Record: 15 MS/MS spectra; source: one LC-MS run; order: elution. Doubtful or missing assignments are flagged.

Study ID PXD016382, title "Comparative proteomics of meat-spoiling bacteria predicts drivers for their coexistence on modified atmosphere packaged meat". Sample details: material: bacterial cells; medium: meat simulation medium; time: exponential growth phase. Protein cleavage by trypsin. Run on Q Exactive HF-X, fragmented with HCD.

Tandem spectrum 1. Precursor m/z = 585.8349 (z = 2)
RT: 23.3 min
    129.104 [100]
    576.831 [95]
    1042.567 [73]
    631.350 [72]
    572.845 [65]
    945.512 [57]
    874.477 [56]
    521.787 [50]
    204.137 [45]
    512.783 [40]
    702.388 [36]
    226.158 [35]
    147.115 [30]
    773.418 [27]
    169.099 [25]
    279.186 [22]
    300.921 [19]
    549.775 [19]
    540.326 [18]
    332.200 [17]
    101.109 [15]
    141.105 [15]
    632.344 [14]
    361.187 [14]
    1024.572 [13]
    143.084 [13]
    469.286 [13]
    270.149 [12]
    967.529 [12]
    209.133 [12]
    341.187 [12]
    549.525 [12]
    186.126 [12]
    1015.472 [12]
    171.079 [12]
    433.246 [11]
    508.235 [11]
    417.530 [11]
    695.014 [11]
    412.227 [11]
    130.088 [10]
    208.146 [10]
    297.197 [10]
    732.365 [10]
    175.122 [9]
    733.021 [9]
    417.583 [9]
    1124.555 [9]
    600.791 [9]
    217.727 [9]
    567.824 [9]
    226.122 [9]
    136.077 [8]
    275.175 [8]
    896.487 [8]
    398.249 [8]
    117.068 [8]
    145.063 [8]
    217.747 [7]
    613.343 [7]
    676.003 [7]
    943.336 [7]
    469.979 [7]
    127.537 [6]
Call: KPATAAPTTGAGK (99%)
Theoretical neutral mass: 1169.6404 Da; Error: +12.6 ppm; Bonds covered: 11 of 12; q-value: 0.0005; From protein: Translation initiation factor IF-2 (infB, A0AB35FX10)
Assigned peaks: {"y1": 147.115, "y2": 204.137, "y3": 275.175, "y4": 332.200, "y5": 433.246, "y7": 631.350, "y8": 702.388, "y9": 773.418, "y10": 874.477, "y11": 945.512, "y12": 1042.567, "y12 2+": 521.787, "b2": 226.158, "b3": 297.197, "b4": 398.249, "b5": 469.286, "b6": 540.326, "b10": 896.487, "b11": 967.529, "b12 2+": 512.783, "y1-H2O": 129.104, "y1-NH3": 130.088, "y2-H2O": 186.126, "y7-H2O": 613.343, "b2-H2O": 208.146, "b2-NH3": 209.133, "b3-H2O": 279.186, "a1": 101.109, "prec-H2O 2+": 576.831, "PA-CO internal": 141.105, "AA internal": 143.084, "PA internal": 169.099, "PAT internal": 270.149, "PATA internal": 341.187, "PATAA internal": 412.227}

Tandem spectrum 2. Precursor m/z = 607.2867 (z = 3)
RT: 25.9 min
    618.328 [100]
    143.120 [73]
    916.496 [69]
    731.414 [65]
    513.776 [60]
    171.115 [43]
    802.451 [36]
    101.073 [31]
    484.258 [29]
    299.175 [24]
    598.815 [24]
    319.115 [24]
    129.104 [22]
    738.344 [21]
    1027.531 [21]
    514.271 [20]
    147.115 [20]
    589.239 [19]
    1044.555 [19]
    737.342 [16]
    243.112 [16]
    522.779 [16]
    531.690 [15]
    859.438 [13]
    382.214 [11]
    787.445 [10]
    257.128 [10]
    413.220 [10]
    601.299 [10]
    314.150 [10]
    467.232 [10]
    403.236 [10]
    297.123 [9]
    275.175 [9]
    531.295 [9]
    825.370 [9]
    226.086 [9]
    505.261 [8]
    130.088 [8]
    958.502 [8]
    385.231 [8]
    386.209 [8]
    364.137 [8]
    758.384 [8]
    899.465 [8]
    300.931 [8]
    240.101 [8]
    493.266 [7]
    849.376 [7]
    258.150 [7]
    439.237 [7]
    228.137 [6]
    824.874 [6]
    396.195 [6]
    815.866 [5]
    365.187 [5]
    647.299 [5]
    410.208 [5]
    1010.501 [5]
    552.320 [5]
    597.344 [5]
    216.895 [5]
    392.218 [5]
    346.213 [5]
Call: none found

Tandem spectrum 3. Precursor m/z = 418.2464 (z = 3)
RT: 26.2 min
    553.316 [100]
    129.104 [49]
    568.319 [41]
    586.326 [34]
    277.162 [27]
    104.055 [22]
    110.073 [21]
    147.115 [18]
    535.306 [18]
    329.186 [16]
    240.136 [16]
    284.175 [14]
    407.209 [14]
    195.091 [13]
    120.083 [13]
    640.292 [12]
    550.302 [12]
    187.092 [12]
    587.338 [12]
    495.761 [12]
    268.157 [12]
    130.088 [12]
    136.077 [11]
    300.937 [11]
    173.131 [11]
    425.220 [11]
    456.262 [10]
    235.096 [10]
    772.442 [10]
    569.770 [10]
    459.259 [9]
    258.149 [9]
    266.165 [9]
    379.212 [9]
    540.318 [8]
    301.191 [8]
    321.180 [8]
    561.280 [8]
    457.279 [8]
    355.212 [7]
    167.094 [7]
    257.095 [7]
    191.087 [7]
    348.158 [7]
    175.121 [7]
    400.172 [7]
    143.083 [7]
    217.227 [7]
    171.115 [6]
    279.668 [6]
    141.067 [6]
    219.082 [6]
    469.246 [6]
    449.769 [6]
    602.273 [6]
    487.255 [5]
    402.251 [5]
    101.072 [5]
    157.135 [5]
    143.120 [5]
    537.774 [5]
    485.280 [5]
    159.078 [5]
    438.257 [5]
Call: EKATGVIPTAHK via the M+1 peak (99%)
Theoretical neutral mass: 1250.6983 Da; Bonds covered: 9 of 11; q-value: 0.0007; From protein: Flavodoxin (KII88_09075, A0AB35G120)
Assigned peaks: {"y1": 147.115, "y2": 284.175, "y3": 355.212, "y4": 456.262, "y5": 553.316, "y5 2+": 277.162, "b2": 258.149, "b3": 329.186, "b5": 487.255, "b6": 586.326, "y1-H2O": 129.104, "y1-NH3": 130.088, "y2-H2O": 266.165, "y5-H2O": 535.306, "y5-H2O 2+": 268.157, "b2-H2O": 240.136, "b5-H2O": 469.246, "b6-H2O": 568.319, "a3": 301.191, "a5": 459.259, "TG-H2O internal": 141.067, "TG internal": 159.078, "PTAH internal": 407.209, "H immonium": 110.073}

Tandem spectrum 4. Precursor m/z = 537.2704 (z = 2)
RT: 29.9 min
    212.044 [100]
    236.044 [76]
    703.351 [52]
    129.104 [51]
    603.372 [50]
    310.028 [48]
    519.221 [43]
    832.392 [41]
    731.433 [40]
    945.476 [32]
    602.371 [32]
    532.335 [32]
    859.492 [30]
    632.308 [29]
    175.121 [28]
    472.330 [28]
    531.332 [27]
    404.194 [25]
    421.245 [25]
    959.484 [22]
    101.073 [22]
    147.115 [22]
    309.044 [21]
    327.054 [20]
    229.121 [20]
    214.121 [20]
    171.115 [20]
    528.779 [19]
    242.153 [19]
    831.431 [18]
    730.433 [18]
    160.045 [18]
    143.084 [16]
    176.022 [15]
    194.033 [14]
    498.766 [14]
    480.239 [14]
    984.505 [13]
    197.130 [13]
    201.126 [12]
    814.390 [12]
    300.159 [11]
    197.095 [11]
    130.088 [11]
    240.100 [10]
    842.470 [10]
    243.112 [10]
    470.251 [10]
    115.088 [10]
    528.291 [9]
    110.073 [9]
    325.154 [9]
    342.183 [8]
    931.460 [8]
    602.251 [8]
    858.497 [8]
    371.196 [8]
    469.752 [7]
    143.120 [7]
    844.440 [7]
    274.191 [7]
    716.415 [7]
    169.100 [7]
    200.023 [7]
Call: AAVEAIN(deam)NDR (98%)
Theoretical neutral mass: 1072.5149 Da; Error: +10.6 ppm; Bonds covered: 7 of 9; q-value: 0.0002
Assigned peaks: {"y1": 175.121, "y3": 404.194, "y4": 519.221, "y5": 632.308, "y6": 703.351, "y7": 832.392, "y8": 931.460, "b2": 143.084, "b3": 242.153, "b4": 371.196, "a2": 115.088, "AVE internal": 300.159}

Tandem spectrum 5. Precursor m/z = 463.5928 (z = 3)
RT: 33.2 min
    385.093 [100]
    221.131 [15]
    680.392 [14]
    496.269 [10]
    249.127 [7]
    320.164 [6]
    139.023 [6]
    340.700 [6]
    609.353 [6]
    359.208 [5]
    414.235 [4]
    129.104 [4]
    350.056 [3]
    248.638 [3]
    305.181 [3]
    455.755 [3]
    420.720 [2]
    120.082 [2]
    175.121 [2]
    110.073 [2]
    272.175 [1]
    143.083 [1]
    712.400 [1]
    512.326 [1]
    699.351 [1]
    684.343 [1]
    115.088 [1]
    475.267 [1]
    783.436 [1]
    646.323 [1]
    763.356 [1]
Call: KVGQVIDESAVDK via the M+1 peak (60%)
Assigned peaks: {"y7": 763.356, "b5": 512.326, "y4-H2O": 414.235}

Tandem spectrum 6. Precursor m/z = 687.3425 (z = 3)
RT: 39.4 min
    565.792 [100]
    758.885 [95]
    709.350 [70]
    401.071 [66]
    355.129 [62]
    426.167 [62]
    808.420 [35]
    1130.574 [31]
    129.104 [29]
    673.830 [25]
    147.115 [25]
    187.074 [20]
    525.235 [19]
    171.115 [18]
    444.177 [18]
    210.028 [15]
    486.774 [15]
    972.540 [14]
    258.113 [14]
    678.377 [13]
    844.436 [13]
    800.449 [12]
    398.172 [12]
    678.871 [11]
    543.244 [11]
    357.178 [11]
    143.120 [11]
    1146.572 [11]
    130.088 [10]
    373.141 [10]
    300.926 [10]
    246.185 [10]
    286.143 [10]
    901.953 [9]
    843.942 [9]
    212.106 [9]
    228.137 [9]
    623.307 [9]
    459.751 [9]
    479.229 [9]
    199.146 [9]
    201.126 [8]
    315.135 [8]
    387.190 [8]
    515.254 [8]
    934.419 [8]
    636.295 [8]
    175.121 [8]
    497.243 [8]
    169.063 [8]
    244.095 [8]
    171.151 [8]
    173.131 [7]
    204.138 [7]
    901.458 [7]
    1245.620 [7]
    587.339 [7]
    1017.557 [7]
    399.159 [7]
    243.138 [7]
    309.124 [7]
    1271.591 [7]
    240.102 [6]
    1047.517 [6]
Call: EGADAVVATDPDADRMGAAVK via the M+1 peak (99%)
Theoretical neutral mass: 2057.9688 Da; Bonds covered: 12 of 20; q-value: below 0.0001
Assigned peaks: {"y1": 147.115, "y2": 246.185, "y9 2+": 459.751, "y11": 1130.574, "y11 2+": 565.792, "y12 2+": 623.307, "y13 2+": 673.830, "y14 2+": 709.350, "y15 2+": 758.885, "y16 2+": 808.420, "y17 2+": 843.942, "y18 2+": 901.458, "b2": 187.074, "b3": 258.113, "b4": 373.141, "b5": 444.177, "b6": 543.244, "y1-H2O": 129.104, "y1-NH3": 130.088, "b2-H2O": 169.063, "b3-H2O": 240.102, "b4-H2O": 355.129, "b5-H2O": 426.167, "b6-H2O": 525.235, "a6": 515.254, "AV-CO internal": 143.120, "AV internal": 171.115, "VV-CO internal": 171.151, "VV internal": 199.146, "GAD internal": 244.095, "DAV internal": 286.143, "GADA internal": 315.135, "VATD internal": 387.190, "DPDA internal": 399.159, "y17 2+ M+1": 844.436, "y18 2+ M+1": 901.953}

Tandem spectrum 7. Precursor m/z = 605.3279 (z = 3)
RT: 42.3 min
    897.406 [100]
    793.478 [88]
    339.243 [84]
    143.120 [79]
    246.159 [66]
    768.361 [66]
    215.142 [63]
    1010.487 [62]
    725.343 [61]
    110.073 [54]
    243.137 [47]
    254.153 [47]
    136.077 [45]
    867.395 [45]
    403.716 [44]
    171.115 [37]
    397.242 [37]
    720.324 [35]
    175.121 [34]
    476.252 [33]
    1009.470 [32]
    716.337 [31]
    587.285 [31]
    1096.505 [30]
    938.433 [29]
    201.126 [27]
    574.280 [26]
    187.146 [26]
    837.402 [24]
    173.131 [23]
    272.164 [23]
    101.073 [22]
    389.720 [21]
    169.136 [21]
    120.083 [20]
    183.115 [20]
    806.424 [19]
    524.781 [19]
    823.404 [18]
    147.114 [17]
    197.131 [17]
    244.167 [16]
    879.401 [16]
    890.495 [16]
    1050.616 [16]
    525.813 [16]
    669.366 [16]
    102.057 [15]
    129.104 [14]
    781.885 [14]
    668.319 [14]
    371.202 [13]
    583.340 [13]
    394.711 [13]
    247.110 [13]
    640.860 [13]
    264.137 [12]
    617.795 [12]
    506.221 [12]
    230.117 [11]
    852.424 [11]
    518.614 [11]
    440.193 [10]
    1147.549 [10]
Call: IEQYTEGTVPLH(cam)TLR (40%)
Assigned peaks: {"y1": 175.121, "y4": 583.340, "y6": 793.478, "y6 2+": 397.242, "y9": 1050.616, "y9 2+": 525.813, "y11 2+": 640.860, "b2": 243.137, "a2": 215.142, "Q immonium": 101.073, "E immonium": 102.057, "H immonium": 110.073, "Y immonium": 136.077}

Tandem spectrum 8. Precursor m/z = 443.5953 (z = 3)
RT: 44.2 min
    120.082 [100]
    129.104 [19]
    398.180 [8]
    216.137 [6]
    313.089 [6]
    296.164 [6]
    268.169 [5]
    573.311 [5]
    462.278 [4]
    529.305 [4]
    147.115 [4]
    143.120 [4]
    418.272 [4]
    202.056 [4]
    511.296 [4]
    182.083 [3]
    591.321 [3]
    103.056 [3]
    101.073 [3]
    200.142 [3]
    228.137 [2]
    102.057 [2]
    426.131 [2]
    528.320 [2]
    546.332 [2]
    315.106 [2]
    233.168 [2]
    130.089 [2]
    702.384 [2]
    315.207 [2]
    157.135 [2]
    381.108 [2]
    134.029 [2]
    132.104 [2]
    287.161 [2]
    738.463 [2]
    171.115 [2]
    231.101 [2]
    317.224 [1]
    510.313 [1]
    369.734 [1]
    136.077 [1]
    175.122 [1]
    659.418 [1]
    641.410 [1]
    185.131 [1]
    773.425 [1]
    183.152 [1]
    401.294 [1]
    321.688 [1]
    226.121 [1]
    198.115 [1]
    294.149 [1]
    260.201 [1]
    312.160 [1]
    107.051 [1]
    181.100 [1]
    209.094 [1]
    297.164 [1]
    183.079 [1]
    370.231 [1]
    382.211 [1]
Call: none found

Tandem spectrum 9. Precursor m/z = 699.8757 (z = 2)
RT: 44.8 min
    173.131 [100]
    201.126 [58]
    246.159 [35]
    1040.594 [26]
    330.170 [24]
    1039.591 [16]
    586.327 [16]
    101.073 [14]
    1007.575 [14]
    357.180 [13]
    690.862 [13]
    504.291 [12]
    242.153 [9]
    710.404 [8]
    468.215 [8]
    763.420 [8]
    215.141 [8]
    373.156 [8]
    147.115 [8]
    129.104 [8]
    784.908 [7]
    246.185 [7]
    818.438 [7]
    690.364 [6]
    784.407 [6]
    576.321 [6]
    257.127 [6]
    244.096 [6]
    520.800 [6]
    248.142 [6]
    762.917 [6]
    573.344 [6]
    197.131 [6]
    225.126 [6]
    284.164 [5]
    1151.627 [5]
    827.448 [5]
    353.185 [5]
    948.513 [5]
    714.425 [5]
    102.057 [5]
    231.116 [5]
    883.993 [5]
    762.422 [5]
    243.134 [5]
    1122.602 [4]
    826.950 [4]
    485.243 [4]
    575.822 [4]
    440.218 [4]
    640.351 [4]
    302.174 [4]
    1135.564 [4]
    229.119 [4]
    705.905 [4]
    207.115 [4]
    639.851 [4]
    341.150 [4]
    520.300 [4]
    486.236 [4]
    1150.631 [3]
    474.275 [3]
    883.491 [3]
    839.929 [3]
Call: QFDPSLHVIDAR via the M+1 peak (99%)
Theoretical neutral mass: 1396.7099 Da; Bonds covered: 6 of 11; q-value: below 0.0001; From protein: NADP-dependent oxidoreductase (KII88_08345, A0AB35G199)
Assigned peaks: {"y2": 246.159, "y4": 474.275, "y5": 573.344, "y6": 710.404, "y9": 1007.575, "y9 2+": 504.291, "y10": 1122.602, "b3-H2O": 373.156, "b10-NH3": 1135.564, "a1": 101.073, "a2": 248.142, "prec-H2O 2+": 690.364, "prec-NH3 2+": 690.862}

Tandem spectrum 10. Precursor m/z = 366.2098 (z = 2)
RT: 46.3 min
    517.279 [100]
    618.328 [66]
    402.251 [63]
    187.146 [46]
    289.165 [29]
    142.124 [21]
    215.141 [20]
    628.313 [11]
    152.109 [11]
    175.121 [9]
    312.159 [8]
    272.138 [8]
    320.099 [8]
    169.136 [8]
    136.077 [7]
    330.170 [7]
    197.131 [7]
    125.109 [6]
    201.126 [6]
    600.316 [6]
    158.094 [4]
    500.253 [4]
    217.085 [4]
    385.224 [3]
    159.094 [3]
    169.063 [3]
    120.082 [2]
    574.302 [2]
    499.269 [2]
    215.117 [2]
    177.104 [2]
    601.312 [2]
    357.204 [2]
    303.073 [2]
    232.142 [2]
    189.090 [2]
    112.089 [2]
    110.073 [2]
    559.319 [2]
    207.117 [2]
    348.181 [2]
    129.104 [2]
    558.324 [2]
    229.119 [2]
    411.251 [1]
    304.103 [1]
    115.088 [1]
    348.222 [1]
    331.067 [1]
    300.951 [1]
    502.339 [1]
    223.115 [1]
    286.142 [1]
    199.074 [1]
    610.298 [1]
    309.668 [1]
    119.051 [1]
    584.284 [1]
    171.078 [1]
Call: LTDLGGR (99%)
Theoretical neutral mass: 730.3974 Da; Error: +10.5 ppm; Bonds covered: 6 of 6; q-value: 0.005
Assigned peaks: {"y1": 175.121, "y2": 232.142, "y3": 289.165, "y4": 402.251, "y5": 517.279, "y6": 618.328, "y6 2+": 309.668, "b2": 215.141, "b3": 330.170, "y1-NH3": 158.094, "y2-NH3": 215.117, "y3-NH3": 272.138, "y4-NH3": 385.224, "y5-H2O": 499.269, "y5-NH3": 500.253, "y6-H2O": 600.316, "b2-H2O": 197.131, "b3-H2O": 312.159, "a2": 187.146, "prec-H2O 2+": 357.204, "TD-CO internal": 189.090, "TD-H2O internal": 199.074, "DL-CO internal": 201.126, "TD internal": 217.085, "DL internal": 229.119, "DLG internal": 286.142, "R-NH3 immonium": 112.089}

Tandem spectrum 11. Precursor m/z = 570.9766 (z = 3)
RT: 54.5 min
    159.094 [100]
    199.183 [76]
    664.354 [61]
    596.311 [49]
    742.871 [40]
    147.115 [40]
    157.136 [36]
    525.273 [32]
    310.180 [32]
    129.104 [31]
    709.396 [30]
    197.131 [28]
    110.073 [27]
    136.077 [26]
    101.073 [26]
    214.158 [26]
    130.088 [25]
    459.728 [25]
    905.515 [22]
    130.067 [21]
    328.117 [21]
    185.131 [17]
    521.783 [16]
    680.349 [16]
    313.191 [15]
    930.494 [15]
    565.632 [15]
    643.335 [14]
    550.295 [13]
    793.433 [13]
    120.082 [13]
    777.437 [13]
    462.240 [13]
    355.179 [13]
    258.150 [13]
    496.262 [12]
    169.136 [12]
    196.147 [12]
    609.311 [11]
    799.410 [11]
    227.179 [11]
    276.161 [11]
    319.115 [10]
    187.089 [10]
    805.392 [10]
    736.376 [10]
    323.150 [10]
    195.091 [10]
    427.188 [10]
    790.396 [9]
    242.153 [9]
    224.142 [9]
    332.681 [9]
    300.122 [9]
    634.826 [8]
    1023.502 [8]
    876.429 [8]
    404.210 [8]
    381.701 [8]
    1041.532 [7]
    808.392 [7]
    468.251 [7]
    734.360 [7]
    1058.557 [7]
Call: LIDTE(-h2o)VQHLAFWEK (50%); or LIDT(-h2o)EVQHLAFWEK (25%); or LID(-h2o)TEVQHLAFWEK (15%)
From protein: VOC family protein (KII88_01870, A0AB35FXA3)
Assigned peaks, assuming the first: {"y1": 147.115, "y2": 276.161, "y3": 462.240, "y4": 609.311, "y5": 680.349, "y6": 793.433, "y7": 930.494, "y8": 1058.557, "y10 2+": 634.826, "y12 2+": 742.871, "y13 2+": 799.410, "b2": 227.179, "y1-H2O": 129.104, "y1-NH3": 130.088, "y2-H2O": 258.150, "y8-NH3": 1041.532, "y12-NH3 2+": 734.360, "a2": 199.183, "DTE(-h2o) internal": 328.117, "DTE(-h2o)V internal": 427.188, "Q immonium": 101.073, "H immonium": 110.073, "F immonium": 120.082, "W immonium": 159.094}

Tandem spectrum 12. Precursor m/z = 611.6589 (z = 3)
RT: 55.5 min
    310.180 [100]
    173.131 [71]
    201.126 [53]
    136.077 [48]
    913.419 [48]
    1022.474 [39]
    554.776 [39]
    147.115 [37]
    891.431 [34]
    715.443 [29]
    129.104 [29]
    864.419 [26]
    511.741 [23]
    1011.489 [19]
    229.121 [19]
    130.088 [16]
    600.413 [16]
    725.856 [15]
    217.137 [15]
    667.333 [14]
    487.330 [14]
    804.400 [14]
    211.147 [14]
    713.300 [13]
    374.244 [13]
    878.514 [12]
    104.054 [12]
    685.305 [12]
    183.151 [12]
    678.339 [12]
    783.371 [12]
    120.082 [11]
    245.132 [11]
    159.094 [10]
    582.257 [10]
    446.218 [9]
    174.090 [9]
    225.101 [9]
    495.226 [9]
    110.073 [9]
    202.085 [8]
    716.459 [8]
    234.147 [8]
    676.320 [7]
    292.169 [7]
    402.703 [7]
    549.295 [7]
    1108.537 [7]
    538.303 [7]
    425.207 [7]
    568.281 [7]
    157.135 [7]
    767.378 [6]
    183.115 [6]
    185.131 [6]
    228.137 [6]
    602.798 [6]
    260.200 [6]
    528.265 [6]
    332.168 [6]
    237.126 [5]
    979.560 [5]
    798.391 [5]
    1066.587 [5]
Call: NSLSHN(deam)LSTYDLLNIK (85%); or N(deam)SLSHNLSTYDLLNIK (5%)
Theoretical neutral mass: 1831.9316 Da; Error: +12.7 ppm; Bonds covered: 10 of 15; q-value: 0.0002; From protein: Aldehyde-alcohol dehydrogenase (adhE, A0AB35G039)
Assigned peaks, assuming the first: {"y1": 147.115, "y2": 260.200, "y3": 374.244, "y4": 487.330, "y5": 600.413, "y6": 715.443, "y7": 878.514, "y8": 979.560, "y9": 1066.587, "b2": 202.085, "b7": 767.378, "y1-H2O": 129.104, "y1-NH3": 130.088, "a2": 174.090, "H immonium": 110.073, "Y immonium": 136.077}

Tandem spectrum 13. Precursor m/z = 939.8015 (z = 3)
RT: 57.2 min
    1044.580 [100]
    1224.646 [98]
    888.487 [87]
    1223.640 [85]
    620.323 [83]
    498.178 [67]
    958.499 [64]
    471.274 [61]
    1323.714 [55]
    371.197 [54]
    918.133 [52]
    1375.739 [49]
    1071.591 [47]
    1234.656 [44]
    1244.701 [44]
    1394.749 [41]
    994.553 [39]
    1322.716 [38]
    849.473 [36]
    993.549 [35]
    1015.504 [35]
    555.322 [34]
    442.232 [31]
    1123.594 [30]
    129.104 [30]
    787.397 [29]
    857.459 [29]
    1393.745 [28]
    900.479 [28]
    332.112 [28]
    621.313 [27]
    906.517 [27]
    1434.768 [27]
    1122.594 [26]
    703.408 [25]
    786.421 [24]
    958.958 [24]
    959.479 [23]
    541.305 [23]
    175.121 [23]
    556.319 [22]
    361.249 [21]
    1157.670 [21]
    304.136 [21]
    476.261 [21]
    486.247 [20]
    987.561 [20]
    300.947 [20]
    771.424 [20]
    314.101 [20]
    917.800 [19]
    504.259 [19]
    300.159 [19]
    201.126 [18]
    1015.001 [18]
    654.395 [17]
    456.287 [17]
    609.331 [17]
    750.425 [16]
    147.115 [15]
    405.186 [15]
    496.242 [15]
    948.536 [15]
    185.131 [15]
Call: DSEIDKVLGLEM(ox)GADDYVTKPFSNR via the M+2 peak (90%)
Theoretical neutral mass: 2814.3382 Da; Bonds covered: 7 of 24; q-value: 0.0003; From protein: Transcriptional regulatory protein WalR (KII88_08455, A0AB35G179)
Assigned peaks: {"y1": 175.121, "y5": 620.323, "y7": 849.473, "y8": 948.536, "y18 2+": 1015.001, "b3": 332.112, "b7": 787.397, "b8": 900.479, "b3-H2O": 314.101, "b8-NH3 2+": 442.232, "prec-CH4SO 3+": 917.800, "prec-CH4SO 3+ M+1": 918.133, "y18 2+ M+1": 1015.504}

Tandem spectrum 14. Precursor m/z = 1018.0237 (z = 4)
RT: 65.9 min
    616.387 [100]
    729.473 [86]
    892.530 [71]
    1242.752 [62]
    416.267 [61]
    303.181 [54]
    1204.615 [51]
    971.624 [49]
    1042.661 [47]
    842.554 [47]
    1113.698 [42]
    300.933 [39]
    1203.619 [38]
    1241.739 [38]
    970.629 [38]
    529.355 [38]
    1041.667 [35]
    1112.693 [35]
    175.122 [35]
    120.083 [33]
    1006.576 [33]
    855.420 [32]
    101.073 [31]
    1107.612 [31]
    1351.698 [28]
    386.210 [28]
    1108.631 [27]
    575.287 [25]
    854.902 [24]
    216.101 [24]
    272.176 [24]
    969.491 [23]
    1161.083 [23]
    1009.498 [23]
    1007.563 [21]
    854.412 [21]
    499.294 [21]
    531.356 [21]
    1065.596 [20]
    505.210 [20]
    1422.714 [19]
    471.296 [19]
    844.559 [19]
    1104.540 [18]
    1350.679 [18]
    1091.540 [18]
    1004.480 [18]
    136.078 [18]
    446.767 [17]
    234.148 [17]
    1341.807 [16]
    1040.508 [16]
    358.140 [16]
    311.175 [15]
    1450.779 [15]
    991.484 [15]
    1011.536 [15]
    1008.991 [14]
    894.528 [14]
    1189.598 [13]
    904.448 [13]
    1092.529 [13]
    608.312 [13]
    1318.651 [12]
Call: ISQGIYQ(deam)AELDTESQQLQNPTFINELTNPTYLALSK (45%); or ISQGIYQAELDTESQQLQN(deam)PTFINELTNPTYLALSK (15%); or ISQGIYQAELDTESQQLQNPTFIN(deam)ELTNPTYLALSK (15%)
Assigned peaks, assuming the first: {"y2": 234.148, "y5": 531.356, "y8": 892.530, "y8 2+": 446.767, "y9": 1006.576, "y10": 1107.612, "b4": 386.210, "b5": 499.294, "b9": 991.484, "b3-H2O": 311.175, "a5": 471.296, "Q immonium": 101.073, "F immonium": 120.083, "Y immonium": 136.078}

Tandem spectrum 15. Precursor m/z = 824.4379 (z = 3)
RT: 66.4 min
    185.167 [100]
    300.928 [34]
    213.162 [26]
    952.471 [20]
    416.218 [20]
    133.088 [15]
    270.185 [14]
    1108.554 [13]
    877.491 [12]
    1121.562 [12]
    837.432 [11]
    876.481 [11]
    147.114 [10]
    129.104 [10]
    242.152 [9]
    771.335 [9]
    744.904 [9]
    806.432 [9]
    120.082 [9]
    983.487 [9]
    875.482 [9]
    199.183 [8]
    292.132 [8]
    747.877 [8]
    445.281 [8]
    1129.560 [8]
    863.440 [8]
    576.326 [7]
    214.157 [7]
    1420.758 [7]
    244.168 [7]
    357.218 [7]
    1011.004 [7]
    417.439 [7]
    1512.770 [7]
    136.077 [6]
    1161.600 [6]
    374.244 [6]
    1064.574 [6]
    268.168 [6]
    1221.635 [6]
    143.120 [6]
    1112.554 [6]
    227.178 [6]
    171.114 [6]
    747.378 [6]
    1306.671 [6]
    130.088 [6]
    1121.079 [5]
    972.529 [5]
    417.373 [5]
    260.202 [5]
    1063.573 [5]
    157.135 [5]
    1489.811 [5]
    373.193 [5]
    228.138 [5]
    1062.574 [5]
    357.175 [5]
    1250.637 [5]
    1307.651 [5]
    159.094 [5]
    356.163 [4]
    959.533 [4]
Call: VIGYAIENVPGLLGVDGGFMANIK plus an aluminium ion in place of three protons (+23.958 Da), site not determined (90%)
Assigned peaks: {"y1": 147.114, "y2": 260.202, "y3": 374.244, "y4": 445.281, "y5": 576.326, "y8": 837.432, "y9": 952.471, "y11": 1108.554, "y12": 1221.635, "y15 2+": 744.904, "b2": 213.162, "b3": 270.185, "b9": 983.487, "b12": 1250.637, "b14": 1420.758, "y1-H2O": 129.104, "y1-NH3": 130.088, "y3-NH3": 357.218, "y20-H2O 2+": 1011.004, "y22-H2O 2+": 1121.079, "y22-NH3 2+": 1121.562, "a2": 185.167, "IG-CO internal": 143.120, "IG internal": 171.114, "LL-CO internal": 199.183, "LL internal": 227.178, "NI internal": 228.138, "PGL internal": 268.168, "GYA internal": 292.132, "F immonium": 120.082, "Y immonium": 136.077}